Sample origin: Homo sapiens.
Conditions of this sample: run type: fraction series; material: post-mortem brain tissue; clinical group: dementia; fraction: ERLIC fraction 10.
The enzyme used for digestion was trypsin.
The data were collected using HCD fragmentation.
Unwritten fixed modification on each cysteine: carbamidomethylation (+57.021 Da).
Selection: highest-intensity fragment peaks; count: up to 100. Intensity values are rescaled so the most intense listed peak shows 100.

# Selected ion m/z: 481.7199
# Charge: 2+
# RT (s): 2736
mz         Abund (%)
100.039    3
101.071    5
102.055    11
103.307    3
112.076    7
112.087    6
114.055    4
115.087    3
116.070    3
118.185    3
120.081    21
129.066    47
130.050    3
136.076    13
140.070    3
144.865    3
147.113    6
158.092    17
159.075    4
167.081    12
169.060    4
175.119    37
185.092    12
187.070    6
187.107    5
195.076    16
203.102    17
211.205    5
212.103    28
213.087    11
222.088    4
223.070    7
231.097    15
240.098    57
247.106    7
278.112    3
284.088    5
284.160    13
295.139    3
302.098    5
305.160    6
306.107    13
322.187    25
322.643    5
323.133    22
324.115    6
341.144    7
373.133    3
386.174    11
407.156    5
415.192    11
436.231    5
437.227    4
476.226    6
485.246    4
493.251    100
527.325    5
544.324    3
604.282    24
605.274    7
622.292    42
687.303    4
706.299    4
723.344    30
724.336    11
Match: [Gln->pyro-Glu]-QQTEGNFR
Reliability: 99%
Chemical formula: C40H59N13O15
Calculated monoisotopic mass: 961.4254 Da
Precursor mass error: -0.1 ppm
Bonds covered: 6 of 7
Protein match: Transcription elongation factor A protein-like 7 (TCEAL7, Q9BRU2)
Location: 31-38
Taxon: Homo sapiens
Residues the ladder does not order: Q1-Q2
Assigned peaks:
y1	175.119
y2	322.187
y3	436.231
y4	493.251
y5	622.292
y6	723.344
b2	240.098
b3	341.144
y1-NH3	158.092
y2-NH3	305.160
y4-NH3	476.226
y5-H2O	604.282
y5-NH3	605.274
b2-H2O	222.088
b2-NH3	223.070
b3-H2O	323.133
b3-NH3	324.115
a2	212.103
int EG-CO	159.075
int EG-H2O	169.060
int EG	187.070
int TE-CO	203.102
int TE-H2O	213.087
int TE	231.097
imm(Q)	101.071
imm(E)	102.055
imm(R-NH3)	112.087
imm(F)	120.081